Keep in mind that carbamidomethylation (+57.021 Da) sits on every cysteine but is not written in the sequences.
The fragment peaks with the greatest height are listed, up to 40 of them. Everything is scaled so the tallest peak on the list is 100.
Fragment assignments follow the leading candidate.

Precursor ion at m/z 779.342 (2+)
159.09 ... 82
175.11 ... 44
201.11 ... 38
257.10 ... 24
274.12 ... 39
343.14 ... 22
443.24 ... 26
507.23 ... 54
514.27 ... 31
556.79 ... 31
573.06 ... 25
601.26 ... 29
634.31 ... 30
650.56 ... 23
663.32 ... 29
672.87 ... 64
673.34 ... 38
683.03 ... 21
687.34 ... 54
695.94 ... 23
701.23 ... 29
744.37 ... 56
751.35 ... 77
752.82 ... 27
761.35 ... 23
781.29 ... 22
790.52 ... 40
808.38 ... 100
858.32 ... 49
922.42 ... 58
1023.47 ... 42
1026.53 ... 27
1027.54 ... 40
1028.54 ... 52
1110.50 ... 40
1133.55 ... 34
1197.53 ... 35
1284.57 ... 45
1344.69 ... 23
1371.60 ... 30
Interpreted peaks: 507.23 y4 | 751.35 y6 +PF | 808.38 y7 +G | 922.42 y8 +N | 1023.47 y9 +T | 1110.50 y10 +S | 1197.53 y11 +S | 1284.57 y12 +S | 1371.60 y13 +S | 274.12 b2 +WS | 443.24 y4-CH4SO | 343.14 b3-H2O | 159.09 imm(W)
Candidate: WSSSSTNGPFGM[+15.9949]QR (0.99)
Matched intensity: 41%
Protein match: AP2 domain transcription factor AP2XI-2 (AP2XI2, A0A125YJB8)
Residues: 1389-1402
Measured neutral mass: 1556.669 Da
Stretches of unproven order: P9-F10, G11-R14

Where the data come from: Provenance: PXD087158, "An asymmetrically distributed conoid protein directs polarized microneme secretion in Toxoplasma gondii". The sample was prepared from Toxoplasma gondii ME49. Biotinylated proteins enriched on streptavidin magnetic beads, separated by SDS-PAGE, in-gel reduced, alkylated and trypsin-digested; peptides analysed by LC-MS/MS on Orbitrap Astral and Orbitrap Eclipse. The protease used was trypsin.